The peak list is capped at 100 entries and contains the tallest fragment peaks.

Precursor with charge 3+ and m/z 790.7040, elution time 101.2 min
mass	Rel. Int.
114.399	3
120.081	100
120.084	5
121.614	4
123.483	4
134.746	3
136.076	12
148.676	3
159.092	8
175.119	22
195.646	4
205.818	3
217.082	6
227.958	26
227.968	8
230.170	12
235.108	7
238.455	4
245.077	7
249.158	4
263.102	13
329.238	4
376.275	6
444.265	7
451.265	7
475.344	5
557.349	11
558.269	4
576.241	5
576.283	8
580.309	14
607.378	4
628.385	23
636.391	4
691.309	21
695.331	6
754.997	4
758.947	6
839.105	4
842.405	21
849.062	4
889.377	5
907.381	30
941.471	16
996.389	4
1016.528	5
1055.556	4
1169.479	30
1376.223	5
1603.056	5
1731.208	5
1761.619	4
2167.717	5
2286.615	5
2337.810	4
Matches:
* [+229.1629]-DGSSDTDFDFLVFDEYLR (0.99)
Mods: a TMT 6/10/11-plex tag on the N-terminus | Formula: C104[13C]4H153N22[15N]O37 | Error: -0.0 ppm | Share of listed intensity explained: 62% | Cleavages seen: 10 of 17 | Neutral mass: 2369.090 Da | Order not shown by the fragments: D1-S4, T6-D7, F8-D9, F10-L11, Y16-L17
Peak annotations: F immonium 120.08 | Y immonium 136.08 | y1 175.12 | DT internal 217.08 | intact tag 230.17 | DF-CO internal 235.11 | DE internal 245.08 | DF internal 263.10 | y3 451.27 | b4-H2O 558.27 | b4 576.28 | y4 580.31 | b5 691.31 | y5 695.33 | y6 842.41 | b7-H2O 889.38 | b7 907.38 | y7 941.47 | b9 1169.48

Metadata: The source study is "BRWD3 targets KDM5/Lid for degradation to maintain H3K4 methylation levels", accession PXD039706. The sample derives from Drosophila melanogaster. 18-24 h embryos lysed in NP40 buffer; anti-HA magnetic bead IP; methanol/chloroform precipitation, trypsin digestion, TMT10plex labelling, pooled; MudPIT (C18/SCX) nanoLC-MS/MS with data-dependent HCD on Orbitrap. Conditions of this sample: material: embryos; time: 18-24 h after egg laying; extract: anti-HA immunoprecipitation; mixed conditions: BRWD3-HA IP and Oregon-R control IP, 3 replicates each. The proteins were cleaved with trypsin. For these measurements the instrument was Orbitrap Fusion and fragmentation was done by HCD.